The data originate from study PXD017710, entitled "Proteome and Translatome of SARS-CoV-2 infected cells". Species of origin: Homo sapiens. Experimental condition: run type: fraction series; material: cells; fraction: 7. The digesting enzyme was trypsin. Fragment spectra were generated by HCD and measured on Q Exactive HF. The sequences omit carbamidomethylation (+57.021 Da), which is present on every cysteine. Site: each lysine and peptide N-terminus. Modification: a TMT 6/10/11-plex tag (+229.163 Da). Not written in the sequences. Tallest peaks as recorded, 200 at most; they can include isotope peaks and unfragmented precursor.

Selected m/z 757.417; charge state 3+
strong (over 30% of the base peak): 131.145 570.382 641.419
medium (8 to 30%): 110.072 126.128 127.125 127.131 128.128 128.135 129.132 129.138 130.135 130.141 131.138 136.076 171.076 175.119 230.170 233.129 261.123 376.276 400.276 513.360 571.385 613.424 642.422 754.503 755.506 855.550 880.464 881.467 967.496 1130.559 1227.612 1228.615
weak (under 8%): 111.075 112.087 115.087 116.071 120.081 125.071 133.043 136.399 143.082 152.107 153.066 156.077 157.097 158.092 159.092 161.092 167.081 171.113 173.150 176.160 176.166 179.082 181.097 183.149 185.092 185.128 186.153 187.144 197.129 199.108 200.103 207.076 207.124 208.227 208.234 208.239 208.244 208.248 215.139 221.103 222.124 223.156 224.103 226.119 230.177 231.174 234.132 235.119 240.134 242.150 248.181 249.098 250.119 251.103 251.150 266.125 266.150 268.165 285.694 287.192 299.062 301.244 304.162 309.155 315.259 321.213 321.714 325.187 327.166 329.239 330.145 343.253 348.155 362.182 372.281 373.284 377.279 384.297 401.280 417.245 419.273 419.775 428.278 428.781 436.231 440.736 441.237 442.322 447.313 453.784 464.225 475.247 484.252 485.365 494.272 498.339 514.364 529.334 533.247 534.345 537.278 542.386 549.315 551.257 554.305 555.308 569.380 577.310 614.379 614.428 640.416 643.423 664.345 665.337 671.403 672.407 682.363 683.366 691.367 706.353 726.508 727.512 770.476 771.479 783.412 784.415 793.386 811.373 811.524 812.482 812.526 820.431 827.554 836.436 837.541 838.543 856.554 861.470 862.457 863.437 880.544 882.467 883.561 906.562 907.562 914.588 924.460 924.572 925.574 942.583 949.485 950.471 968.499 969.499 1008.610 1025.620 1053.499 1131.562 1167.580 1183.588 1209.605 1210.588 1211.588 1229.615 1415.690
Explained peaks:
y1 +R 175.119
y2 +E 304.162
y3 +L 417.245
y4 +H 554.305
y5 +Q 682.363
y6 +T 783.412
y7 +P 880.464
y7^2 440.736
y8 +S 967.496
y8^2 484.252
y9 +Y 1130.559
y10 +P 1227.612
y12 +ST 1415.690
b1 +G 287.192
b2 +L 400.276
b3 +L 513.360
b4 +G 570.382
b5 +A 641.419
b6 +L 754.503
b7 +T 855.550
b8 +S 942.583
y1-NH3 158.092
y4-NH3 537.278
y5-NH3 665.337
y7-H2O 862.457
y7-NH3 863.437
y8-H2O 949.485
y8-NH3 950.471
y8-H2O^2 475.247
y10-H2O 1209.605
y10-NH3 1210.588
b7-H2O 837.541
b8-H2O 924.572
b9-H2O 1025.620
a2 372.281
a3 485.365
a4 542.386
a5 613.424
a6 726.508
a7 827.554
a8 914.588
internal-SP-CO 157.097
internal-SP-H2O 167.081
internal-LG 171.113
internal-TP-H2O 181.097
internal-SP 185.092
internal-AL 185.128
internal-LT-CO 187.144
internal-LT-H2O 197.129
internal-TP 199.108
internal-LT 215.139
internal-HL-CO 223.156
internal-PY-CO 233.129
internal-LGA 242.150
internal-YS 251.103
internal-HL 251.150
internal-PY 261.123
internal-QH 266.125
internal-PTQ-H2O 309.155
internal-PTQ 327.166
internal-PYS-H2O 330.145
internal-PYS 348.155
internal-PTQH 464.225
internal-PTQHL 577.310
internal-PTQHLE 706.353
imm H 110.072
imm R-NH3 112.087
imm Y 136.076
tag ion 230.170
reporter 126.128
reporter 127.125
reporter 127.131
reporter 128.128
reporter 128.135
reporter 129.132
reporter 129.138
reporter 130.135
reporter 130.141
reporter 131.138
reporter 131.145
imm H isotope 111.075
tag ion isotope 231.174
internal-PY-CO isotope 234.132
a2 isotope 373.284
b2 isotope 401.280
y7^2 isotope 441.237
b3 isotope 514.364
y4 isotope 555.308
b4 isotope 571.385
a5 isotope 614.428
b5 isotope 642.422
b5 2nd isotope 643.423
y5 isotope 683.366
a6 isotope 727.512
b6 isotope 755.506
y6 isotope 784.415
b7-H2O isotope 838.543
b7 isotope 856.554
y7 isotope 881.467
y7 2nd isotope 882.467
b8-H2O isotope 925.574
y8 isotope 968.499
y8 2nd isotope 969.499
y9 isotope 1131.562
y10-NH3 isotope 1211.588
y10 isotope 1228.615
y10 2nd isotope 1229.615
Assignment: GLLGALTSTPYSPTQHLER (prob. 99%)
Modifications: only the fixed ones; Elemental formula: C98[13C]4H165N26[15N]O31; Explained intensity: 82%; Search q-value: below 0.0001; Protein: CYFIP-related Rac1 interactor B (CYRIB, Q9NUQ9); Species: Homo sapiens; Observed mass: 2269.229 Da